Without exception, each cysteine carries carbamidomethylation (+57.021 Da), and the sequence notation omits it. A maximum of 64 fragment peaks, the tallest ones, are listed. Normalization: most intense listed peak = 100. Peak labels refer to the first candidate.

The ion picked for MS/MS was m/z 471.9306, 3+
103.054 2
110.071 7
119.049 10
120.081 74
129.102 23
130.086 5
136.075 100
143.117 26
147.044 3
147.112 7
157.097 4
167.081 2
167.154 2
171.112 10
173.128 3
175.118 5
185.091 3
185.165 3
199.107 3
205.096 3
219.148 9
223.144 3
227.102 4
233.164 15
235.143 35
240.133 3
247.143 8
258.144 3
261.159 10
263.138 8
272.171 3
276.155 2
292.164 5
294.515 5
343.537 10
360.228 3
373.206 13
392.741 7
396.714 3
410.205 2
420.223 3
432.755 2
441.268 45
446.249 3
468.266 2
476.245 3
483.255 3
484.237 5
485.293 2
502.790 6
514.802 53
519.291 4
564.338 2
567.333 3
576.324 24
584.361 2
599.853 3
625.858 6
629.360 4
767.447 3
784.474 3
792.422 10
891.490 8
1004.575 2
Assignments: [(147.112, "y1 +K"), (276.155, "y2 +E"), (373.206, "y3 +P"), (629.360, "y5 +KQ"), (792.422, "y6 +Y"), (396.714, "y6++"), (891.490, "y7 +V"), (446.249, "y7++"), (1004.575, "y8 +L"), (502.790, "y8++"), (576.324, "y9++ +F"), (625.858, "y10++ +V"), (263.138, "b2 +YV"), (410.205, "b3 +F"), (129.102, "y1-H2O"), (130.086, "y1-NH3"), (258.144, "y2-H2O"), (483.255, "y4-H2O"), (484.237, "y4-NH3"), (235.143, "a2"), (199.107, "int PE-CO"), (219.148, "int VF-CO"), (227.102, "int PE"), (233.164, "int FL-CO"), (247.143, "int VF"), (261.159, "int FL"), (292.164, "int YK"), (360.228, "int VFL"), (420.223, "int YKQ"), (519.291, "int VYKQ"), (120.081, "F immonium"), (136.075, "Y immonium")]
Leading candidate: YVFLVYKQPEK
Conf.: 99%
Modified residues: none
Formula: C70H104N14O17
Precursor error: -0.3 ppm
Cleavages seen: 9 of 10
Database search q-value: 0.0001
Protein match: Bm3952, isoform b (Bm1_41005, A0A0H5SCA5)
Protein positions: 163-173
Observed mass: 1412.770 Da

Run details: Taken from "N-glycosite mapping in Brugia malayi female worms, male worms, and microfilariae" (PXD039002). The analysed material came from Brugia malayi. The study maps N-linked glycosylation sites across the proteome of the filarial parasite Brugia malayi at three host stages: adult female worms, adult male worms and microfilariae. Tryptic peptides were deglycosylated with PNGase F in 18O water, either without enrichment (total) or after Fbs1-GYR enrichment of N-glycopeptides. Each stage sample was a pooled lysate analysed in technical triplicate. Conditions of this sample: material: whole worms; time: adult male; treatment: PNGase F deglycosylation in 18O water; extract: total tryptic peptides (no enrichment). Peptides were generated by digestion with trypsin. Note that the instrument was Q Exactive.